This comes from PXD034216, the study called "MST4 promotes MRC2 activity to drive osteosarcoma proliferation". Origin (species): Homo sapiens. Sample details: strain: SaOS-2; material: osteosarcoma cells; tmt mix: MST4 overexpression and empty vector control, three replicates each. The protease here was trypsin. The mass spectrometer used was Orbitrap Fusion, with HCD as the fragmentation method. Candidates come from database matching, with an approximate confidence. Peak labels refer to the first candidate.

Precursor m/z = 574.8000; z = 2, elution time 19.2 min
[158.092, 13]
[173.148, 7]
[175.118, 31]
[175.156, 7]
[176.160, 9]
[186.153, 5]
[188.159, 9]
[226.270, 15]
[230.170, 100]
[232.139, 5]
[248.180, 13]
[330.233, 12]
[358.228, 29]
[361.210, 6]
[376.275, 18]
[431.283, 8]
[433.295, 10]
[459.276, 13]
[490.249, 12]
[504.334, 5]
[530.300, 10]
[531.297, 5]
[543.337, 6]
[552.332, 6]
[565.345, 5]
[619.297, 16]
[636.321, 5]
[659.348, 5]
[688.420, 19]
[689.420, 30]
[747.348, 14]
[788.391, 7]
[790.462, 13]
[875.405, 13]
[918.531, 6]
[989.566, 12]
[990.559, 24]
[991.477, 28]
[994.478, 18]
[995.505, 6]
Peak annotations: y1 (175.118); y4 (530.300); y5 (659.348); y6 (788.391); b1 (361.210); b2 (490.249); b3 (619.297); b4 (747.348); b5 (875.405); y1-NH3 (158.092); whole tag (230.170)
Assignment: [TMT6plex]-MEEQQVR
Confidence: 0.99
Formula: C44[13C]4H82N13[15N]O16S; Calculated monoisotopic mass: 1147.5858 Da; Explained intensity: 39%; Cleavages seen: 6 of 6; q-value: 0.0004; Taxon: Homo sapiens; Residues the ladder does not order: none